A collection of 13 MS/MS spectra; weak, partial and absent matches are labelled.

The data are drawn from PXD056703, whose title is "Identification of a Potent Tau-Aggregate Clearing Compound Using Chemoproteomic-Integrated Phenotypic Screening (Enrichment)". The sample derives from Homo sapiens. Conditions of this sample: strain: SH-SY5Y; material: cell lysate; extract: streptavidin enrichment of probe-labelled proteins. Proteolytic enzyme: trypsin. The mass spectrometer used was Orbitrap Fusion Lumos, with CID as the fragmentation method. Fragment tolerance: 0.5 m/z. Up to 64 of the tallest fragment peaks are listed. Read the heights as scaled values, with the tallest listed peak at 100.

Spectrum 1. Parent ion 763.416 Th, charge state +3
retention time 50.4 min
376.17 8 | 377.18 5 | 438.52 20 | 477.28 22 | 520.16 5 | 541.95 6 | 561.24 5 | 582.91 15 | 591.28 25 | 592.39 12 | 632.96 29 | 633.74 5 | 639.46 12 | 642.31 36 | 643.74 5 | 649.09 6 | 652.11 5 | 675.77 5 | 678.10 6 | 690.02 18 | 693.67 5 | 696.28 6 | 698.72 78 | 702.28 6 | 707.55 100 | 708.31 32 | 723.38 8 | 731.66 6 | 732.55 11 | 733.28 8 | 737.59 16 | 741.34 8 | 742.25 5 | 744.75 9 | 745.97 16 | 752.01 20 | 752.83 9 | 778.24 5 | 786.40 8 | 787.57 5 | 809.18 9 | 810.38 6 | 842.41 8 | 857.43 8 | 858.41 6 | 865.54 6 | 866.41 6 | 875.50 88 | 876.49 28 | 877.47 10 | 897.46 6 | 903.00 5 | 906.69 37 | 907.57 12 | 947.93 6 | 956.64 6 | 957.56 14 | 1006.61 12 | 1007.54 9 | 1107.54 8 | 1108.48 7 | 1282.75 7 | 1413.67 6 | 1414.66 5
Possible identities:
- K[TMT6plex]QNADPQAVTMPATETK[TMT6plex] 65%
- [TMT6plex]-KQNADPQAVTMPATETK[TMT6plex] 30%
Precursor neutral mass: 2287.226 Da
Marked peaks for the leading candidate:
376.17  y1
438.52  y6++
477.28  y2
541.95  b8++
591.28  b9++
632.96  b10-H2O++
639.46  y10++
642.31  b10++
698.72  b11-H2O++
707.55  y4 or b11++
752.01  y12++
786.40  b5
787.57  b5 isotope
857.43  y6-H2O
865.54  b6-H2O
866.41  b6-NH3
875.50  y6
876.49  y6 isotope
906.69  b15++
1006.61  y7
1007.54  y7 isotope
1107.54  y8
1282.75  b10
1413.67  b11
1414.66  b11 isotope

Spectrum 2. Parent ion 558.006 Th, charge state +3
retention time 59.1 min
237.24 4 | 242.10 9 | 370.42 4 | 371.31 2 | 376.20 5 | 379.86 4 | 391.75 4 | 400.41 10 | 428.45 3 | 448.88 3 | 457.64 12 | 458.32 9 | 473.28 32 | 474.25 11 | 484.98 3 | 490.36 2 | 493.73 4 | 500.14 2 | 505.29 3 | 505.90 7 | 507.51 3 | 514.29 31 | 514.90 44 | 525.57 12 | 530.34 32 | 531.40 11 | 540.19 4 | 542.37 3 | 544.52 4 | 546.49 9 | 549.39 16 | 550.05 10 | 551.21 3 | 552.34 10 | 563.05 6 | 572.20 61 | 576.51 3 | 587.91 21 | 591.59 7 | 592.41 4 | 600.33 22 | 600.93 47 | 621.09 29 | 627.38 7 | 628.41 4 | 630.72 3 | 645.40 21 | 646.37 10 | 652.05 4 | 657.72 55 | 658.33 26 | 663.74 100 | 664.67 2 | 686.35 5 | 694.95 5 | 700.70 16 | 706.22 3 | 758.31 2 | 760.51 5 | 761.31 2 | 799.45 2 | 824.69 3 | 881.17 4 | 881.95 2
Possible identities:
- K[TMT6plex]VTQLDLDGPK[TMT6plex] 95%
Molecular formula: C69[13C]8H132N16[15N]2O22
Precursor neutral mass: 1670.996 Da
Marked peaks:
376.20  y1
379.86  y5++
400.41  b5++
457.64  b6++ or b2
473.28  y2
474.25  y2 isotope
514.29  b7++
530.34  y3
531.40  y3 isotope
552.34  parent-H2O+++
572.20  b8++
600.33  b9++
627.38  y4-H2O
645.40  y4
646.37  y4 isotope
657.72  y10++
686.35  b4
799.45  b5

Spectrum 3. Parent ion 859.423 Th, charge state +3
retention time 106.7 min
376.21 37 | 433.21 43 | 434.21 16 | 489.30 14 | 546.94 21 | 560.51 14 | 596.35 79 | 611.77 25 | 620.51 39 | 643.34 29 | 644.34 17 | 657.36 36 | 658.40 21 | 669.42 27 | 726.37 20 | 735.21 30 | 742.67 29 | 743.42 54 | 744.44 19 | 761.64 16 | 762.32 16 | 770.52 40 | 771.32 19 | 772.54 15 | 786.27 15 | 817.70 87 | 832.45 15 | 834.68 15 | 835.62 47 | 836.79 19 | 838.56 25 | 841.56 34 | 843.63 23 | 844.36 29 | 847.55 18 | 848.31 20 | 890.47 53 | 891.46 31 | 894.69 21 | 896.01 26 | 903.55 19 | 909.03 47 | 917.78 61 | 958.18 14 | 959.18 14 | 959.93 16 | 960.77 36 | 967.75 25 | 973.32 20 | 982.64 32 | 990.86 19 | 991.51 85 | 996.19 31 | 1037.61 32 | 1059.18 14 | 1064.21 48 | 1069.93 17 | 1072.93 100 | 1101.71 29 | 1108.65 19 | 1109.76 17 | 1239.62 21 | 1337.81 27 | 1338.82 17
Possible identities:
- K[TMT6plex]YGETANEC[Carbamidomethyl]GEAFFFYGK[TMT6plex] 85%
- [TMT6plex]-KYGETANEC[Carbamidomethyl]GEAFFFYGK[TMT6plex] 5%
Molecular formula: C113[13C]8H172N24[15N]2O34S
Precursor neutral mass: 2575.247 Da
Marked peaks for the leading candidate:
376.21  y1
433.21  y2
434.21  y2 isotope
596.35  y3
735.21  b11++
743.42  y4
744.44  y4 isotope
770.52  b12++
844.36  b13++
890.47  y5
891.46  y5 isotope
917.78  b14++
990.86  b15++ or y15-H2O++
1037.61  y6
1072.93  b16++
1108.65  y7

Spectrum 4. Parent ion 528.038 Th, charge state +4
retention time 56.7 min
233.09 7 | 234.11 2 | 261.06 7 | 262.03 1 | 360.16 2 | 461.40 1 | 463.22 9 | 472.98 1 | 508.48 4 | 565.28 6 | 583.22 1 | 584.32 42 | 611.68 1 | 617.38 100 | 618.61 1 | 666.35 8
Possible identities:
- IFVGGIK[TMT6plex]EDTEEHHLR 45%
- LFVGGIK[TMT6plex]EDTEEHHLR 45%
Precursor neutral mass: 2108.123 Da
Marked peaks for the leading candidate:
233.09  a2
261.06  b2
508.48  y10+++
565.28  y12+++
584.32  y13+++
617.38  y14+++
666.35  y15+++

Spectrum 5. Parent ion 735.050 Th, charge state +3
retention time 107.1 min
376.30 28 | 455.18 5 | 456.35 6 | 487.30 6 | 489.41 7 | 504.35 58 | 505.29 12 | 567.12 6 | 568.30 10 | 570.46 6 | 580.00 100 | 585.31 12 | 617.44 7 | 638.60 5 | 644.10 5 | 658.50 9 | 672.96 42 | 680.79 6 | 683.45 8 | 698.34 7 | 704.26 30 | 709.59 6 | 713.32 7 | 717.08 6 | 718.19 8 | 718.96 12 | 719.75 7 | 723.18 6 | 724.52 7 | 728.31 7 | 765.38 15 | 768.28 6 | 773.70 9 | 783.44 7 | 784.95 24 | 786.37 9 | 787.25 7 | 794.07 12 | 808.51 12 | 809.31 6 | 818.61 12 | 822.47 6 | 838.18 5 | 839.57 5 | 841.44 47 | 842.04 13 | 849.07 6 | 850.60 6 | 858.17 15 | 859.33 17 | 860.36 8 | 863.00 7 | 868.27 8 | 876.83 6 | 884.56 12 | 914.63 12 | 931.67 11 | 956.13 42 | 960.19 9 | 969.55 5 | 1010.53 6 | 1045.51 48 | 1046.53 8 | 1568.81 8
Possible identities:
- IDLPEYQGEPDEISIQK[TMT6plex] 99%
Molecular formula: C95[13C]4H156N21[15N]O34
Precursor neutral mass: 2202.128 Da
Marked peaks:
376.30  y1
487.30  y2-NH3
504.35  y2
505.29  y2 isotope
568.30  b5
580.00  y8++
617.44  y3
672.96  y10++
713.32  b6-H2O
784.95  b14-H2O++
794.07  b14++
818.61  y12++
841.44  b7-H2O or b15-H2O++
850.60  b15++
859.33  b7
860.36  b7 isotope
914.63  b16++
931.67  y14++
1045.51  b9 or y16++
1568.81  b14-H2O

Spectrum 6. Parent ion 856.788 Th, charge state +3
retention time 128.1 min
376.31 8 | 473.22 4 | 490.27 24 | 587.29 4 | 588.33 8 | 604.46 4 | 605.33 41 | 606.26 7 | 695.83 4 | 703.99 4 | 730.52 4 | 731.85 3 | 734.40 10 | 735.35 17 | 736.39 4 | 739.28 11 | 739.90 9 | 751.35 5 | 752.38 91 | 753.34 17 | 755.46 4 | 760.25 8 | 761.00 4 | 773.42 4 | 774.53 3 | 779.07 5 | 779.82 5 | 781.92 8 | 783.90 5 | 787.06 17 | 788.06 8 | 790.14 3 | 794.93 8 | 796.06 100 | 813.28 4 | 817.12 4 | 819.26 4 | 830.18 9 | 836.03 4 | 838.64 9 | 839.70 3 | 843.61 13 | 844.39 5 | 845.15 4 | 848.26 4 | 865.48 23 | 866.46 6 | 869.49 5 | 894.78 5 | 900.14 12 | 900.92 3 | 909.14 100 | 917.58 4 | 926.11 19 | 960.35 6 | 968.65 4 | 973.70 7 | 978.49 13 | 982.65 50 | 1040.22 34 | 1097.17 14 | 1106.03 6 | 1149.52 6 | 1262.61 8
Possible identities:
- IDQLEGDHQLIQEALIFDNK[TMT6plex] 99%
Molecular formula: C111[13C]4H183N28[15N]O37
Precursor neutral mass: 2567.342 Da
Marked peaks:
376.31  y1
473.22  y2-NH3
490.27  y2
587.29  y3-H2O
588.33  y3-NH3
605.33  y3
606.26  y3 isotope
695.83  b12++
734.40  y4-H2O
735.35  y4-NH3
736.39  y4-NH3 isotope
752.38  y4
787.06  b14-H2O++
796.06  b14++
843.61  b15-H2O++
865.48  y5
866.46  y5 isotope
909.14  b16++
978.49  y6
982.65  b17++
1040.22  b18++
1097.17  b19++
1149.52  b10
1262.61  b11

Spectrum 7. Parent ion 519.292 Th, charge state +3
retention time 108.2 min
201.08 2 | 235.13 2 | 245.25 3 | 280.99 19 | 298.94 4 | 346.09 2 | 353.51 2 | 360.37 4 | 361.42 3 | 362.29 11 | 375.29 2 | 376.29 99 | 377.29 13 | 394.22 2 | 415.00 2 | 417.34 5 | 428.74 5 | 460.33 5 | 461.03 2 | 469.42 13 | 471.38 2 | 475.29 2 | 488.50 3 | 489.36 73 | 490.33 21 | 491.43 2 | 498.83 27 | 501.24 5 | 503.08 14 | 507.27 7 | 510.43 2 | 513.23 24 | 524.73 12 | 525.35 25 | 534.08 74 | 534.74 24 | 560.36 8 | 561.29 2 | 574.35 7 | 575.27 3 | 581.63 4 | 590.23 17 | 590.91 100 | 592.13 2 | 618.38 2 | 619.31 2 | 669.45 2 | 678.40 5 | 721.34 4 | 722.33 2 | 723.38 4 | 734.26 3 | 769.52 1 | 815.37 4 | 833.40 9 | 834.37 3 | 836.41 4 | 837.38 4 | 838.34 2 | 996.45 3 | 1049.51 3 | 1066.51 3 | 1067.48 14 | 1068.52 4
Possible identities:
- TVTAM[Oxidation]DVVYALK[TMT6plex] 98%
Molecular formula: C67[13C]4H119N14[15N]O21S
Precursor neutral mass: 1554.854 Da
Marked peaks:
201.08  b2
245.25  y2++
280.99  y3++
362.29  y4++
376.29  y1
377.29  y1 isotope
417.34  b8++
471.38  y2-H2O
489.36  y2
490.33  y2 isotope
498.83  b9++
513.23  parent-H2O+++
525.35  b10-H2O++
534.08  b10++
560.36  y3
561.29  y3 isotope
590.91  b11++
678.40  y10++
723.38  y4
734.26  b7
815.37  b8-H2O
833.40  b8
834.37  b8 isotope
996.45  b9
1049.51  b10-H2O
1067.48  b10
1068.52  b10 isotope

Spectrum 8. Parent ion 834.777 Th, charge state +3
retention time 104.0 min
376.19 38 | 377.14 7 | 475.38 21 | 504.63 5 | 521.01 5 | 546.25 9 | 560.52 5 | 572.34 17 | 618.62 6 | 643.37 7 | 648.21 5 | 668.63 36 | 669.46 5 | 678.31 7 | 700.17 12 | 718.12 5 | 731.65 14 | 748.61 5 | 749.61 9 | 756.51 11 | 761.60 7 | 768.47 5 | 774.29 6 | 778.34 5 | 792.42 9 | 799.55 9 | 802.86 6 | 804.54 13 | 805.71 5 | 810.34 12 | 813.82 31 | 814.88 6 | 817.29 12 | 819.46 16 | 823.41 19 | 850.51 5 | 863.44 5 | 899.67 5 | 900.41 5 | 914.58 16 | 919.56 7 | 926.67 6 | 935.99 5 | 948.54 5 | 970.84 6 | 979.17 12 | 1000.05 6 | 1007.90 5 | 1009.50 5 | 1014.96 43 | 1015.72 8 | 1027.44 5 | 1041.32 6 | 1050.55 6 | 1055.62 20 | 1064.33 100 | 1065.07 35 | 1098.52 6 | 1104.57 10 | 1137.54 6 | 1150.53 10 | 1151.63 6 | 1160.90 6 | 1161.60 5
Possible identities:
- K[TMT6plex]FYPLEIDYGQDEEAVK[TMT6plex] 90%
- [TMT6plex]-KFYPLEIDYGQDEEAVK[TMT6plex] 5%
Molecular formula: C110[13C]8H178N22[15N]2O35
Precursor neutral mass: 2501.309 Da
Marked peaks for the leading candidate:
376.19  y1
377.14  y1 isotope
475.38  y2
546.25  y3
668.63  b3
669.46  b3 isotope
700.17  b9++
792.42  b11++
804.54  y5
805.71  y5 isotope
914.58  b13++
919.56  y6
979.17  b14++
1014.96  b15++
1064.33  b16++
1104.57  y8

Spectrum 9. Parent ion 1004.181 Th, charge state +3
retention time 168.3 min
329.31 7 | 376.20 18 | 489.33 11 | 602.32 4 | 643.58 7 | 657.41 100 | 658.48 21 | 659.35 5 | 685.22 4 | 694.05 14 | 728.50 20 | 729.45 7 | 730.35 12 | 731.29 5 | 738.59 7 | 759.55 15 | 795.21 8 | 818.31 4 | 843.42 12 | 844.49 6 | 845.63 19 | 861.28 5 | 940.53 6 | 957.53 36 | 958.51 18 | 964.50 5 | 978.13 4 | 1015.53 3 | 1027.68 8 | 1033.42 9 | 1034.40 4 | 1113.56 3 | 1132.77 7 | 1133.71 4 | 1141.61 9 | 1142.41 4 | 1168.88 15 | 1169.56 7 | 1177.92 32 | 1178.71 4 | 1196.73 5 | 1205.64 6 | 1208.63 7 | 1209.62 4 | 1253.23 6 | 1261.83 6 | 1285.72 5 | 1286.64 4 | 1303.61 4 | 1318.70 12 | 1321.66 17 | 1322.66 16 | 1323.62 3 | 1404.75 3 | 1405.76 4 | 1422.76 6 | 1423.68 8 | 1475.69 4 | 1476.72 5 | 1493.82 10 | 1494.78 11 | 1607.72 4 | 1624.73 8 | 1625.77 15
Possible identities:
- IVEFLQSFDEITAMTGDGVNDAPALK[TMT6plex] 99%
Molecular formula: C131[13C]4H213N30[15N]O44S
Precursor neutral mass: 3009.521 Da
Marked peaks:
329.31  y4++
376.20  y1
489.33  y2
602.32  b5
657.41  y4
658.48  y4 isotope
694.05  y12++
728.50  y5
729.45  y5 isotope
730.35  b6
731.29  b6 isotope
759.55  y13++
843.42  y6
844.49  y6 isotope
845.63  y15++
957.53  y7
958.51  y7 isotope
964.50  b8
978.13  b18++
1027.68  b19++
1113.56  y9
1177.92  b22++
1208.63  b10
1209.62  b10 isotope
1285.72  y11
1286.64  y11 isotope
1303.61  b11-H2O
1321.66  b11
1322.66  b11 isotope
1404.75  b12-H2O
1405.76  b12-NH3
1422.76  b12
1475.69  b13-H2O
1476.72  b13-NH3
1493.82  b13
1494.78  b13 isotope
1607.72  b14-NH3
1624.73  b14

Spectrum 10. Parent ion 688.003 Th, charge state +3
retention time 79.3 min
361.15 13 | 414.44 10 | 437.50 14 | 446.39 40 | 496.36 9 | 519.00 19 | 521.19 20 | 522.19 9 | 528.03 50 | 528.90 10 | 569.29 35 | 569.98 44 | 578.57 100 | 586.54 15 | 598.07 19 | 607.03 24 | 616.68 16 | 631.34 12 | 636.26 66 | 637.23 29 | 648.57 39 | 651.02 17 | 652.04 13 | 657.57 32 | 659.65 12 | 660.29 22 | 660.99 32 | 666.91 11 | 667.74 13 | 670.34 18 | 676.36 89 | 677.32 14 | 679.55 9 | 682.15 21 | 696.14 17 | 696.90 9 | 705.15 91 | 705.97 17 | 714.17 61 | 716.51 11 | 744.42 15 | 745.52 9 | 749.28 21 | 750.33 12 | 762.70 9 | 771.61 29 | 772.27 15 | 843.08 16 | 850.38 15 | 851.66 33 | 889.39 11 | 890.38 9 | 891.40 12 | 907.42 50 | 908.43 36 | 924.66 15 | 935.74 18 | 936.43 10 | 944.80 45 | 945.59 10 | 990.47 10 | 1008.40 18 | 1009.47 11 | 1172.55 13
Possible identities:
- K[TMT6plex]GTDIM[Oxidation]YTGTLDC[Carbamidomethyl]WR 80%
- [TMT6plex]-KGTDIM[Oxidation]YTGTLDC[Carbamidomethyl]WR 20%
Precursor neutral mass: 2060.987 Da
Marked peaks for the leading candidate:
361.15  y2
446.39  b6++
521.19  y3
522.19  y3 isotope
528.03  b7++
569.29  b8-H2O++
578.57  b8++
586.54  y9++
607.03  b9++
631.34  b4
636.26  y4
637.23  y4 isotope
657.57  b10++
659.65  y10++
682.15  parent-H2O+++
714.17  b11++
744.42  b5
745.52  b5 isotope
749.28  y5
750.33  y5 isotope
771.61  b12++
850.38  y6
851.66  b13++
891.40  b6
907.42  y7
908.43  y7 isotope
944.80  b14++
1008.40  y8
1009.47  y8 isotope

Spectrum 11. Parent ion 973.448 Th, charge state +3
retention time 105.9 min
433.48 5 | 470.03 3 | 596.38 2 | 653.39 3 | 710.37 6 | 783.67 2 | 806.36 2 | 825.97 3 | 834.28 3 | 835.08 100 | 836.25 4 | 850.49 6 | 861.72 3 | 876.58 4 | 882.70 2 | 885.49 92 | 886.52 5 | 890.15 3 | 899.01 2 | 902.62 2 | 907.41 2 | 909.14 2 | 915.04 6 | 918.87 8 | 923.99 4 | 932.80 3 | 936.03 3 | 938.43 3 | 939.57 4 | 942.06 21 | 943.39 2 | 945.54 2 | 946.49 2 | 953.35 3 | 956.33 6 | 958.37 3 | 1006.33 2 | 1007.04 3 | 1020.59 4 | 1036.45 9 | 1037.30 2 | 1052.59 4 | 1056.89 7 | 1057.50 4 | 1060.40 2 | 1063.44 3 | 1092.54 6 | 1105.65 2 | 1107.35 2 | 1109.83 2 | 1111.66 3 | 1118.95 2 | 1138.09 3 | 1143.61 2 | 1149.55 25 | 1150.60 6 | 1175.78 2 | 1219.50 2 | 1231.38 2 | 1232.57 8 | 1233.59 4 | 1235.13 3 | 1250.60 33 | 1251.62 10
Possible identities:
- EVYEGEVTELTPC[Carbamidomethyl]ETENPMGGYGK[TMT6plex] 90%
Molecular formula: C122[13C]4H193N28[15N]O46S2
Precursor neutral mass: 2917.322 Da
Marked peaks:
596.38  y3
653.39  y4
710.37  y5
806.36  b7
835.08  y13++
885.49  y14++
907.41  b8
938.43  y7
942.06  y15++
1036.45  b9
1037.30  b9 isotope
1052.59  y8
1149.55  b10
1150.60  b10 isotope
1232.57  b11-H2O
1233.59  b11-H2O isotope
1250.60  b11
1251.62  b11 isotope

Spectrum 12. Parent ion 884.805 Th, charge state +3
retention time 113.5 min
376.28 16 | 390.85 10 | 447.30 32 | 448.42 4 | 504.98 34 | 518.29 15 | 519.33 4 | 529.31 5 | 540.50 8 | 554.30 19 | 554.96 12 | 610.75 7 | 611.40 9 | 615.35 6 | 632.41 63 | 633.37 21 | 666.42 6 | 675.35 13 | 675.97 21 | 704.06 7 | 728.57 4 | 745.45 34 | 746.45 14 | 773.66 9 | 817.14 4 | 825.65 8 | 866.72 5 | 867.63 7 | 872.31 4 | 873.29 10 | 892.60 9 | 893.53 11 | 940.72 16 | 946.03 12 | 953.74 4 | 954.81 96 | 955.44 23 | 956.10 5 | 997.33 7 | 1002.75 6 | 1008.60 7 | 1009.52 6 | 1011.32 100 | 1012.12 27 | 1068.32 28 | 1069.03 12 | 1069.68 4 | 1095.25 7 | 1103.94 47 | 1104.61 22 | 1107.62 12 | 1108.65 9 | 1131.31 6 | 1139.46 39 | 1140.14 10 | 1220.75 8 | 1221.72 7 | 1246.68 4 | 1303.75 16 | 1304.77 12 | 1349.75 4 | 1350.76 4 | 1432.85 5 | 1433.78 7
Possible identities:
- [TMT6plex]-LGEHNIDVLEGN[Ammonia-loss]EQFINAAK[TMT6plex] 50%
- [TMT6plex]-LGEHNIDVLEGNEQ[Ammonia-loss]FINAAK[TMT6plex] 25%
Precursor neutral mass: 2651.393 Da
Marked peaks for the leading candidate:
376.28  y1
390.85  b5++
447.30  y2
448.42  y2 isotope
504.98  b7++
518.29  y3
519.33  y3 isotope
529.31  b3
554.30  b8++
615.35  y4-NH3
632.41  y4
633.37  y4 isotope
666.42  b4
675.35  b10++
704.06  b11++
745.45  y5
746.45  y5 isotope
773.66  y12++
817.14  b13++
892.60  y6
893.53  b6
954.81  b15++
1008.60  b7
1009.52  b7 isotope
1011.32  b16++
1068.32  b17++
1103.94  b18++
1107.62  b8
1108.65  b8 isotope
1139.46  b19++
1220.75  b9
1221.72  b9 isotope
1246.68  y9
1303.75  y10
1304.77  y10 isotope
1349.75  b10
1432.85  y11

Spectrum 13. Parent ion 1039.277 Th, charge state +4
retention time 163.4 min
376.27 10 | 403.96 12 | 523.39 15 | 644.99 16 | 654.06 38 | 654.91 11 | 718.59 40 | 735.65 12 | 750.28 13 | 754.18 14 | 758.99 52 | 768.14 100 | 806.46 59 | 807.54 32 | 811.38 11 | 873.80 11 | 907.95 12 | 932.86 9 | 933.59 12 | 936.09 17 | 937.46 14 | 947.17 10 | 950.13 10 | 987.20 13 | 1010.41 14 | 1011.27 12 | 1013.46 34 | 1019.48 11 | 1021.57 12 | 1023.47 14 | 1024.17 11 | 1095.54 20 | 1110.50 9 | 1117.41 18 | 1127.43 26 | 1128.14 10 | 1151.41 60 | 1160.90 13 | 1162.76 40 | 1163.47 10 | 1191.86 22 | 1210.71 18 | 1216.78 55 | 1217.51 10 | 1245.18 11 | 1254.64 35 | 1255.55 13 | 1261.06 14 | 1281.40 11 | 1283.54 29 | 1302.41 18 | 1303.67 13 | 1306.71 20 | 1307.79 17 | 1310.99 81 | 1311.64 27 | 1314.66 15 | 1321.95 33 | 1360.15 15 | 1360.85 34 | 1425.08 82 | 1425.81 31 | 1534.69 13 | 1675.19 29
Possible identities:
- K[TMT6plex]IGYNPDTVAFVPISGWNGDNMLEPSANMPWFK[TMT6plex] 90%
Molecular formula: C186[13C]8H287N43[15N]2O52S2
Precursor neutral mass: 4153.079 Da
Marked peaks:
376.27  y1
523.39  y2
644.99  b10++
654.06  y9++
718.59  b11++ or y10++
768.14  b12++
806.46  y4
807.54  y4 isotope
936.09  b16-H2O++
937.46  y5
1095.54  b18++
1217.51  b9
1303.67  b22++
1306.71  y9
1307.79  y9 isotope
1310.99  y21++
1360.15  y22++ or b23++
1425.08  b24++
1534.69  b12
1675.19  b29++ or y28++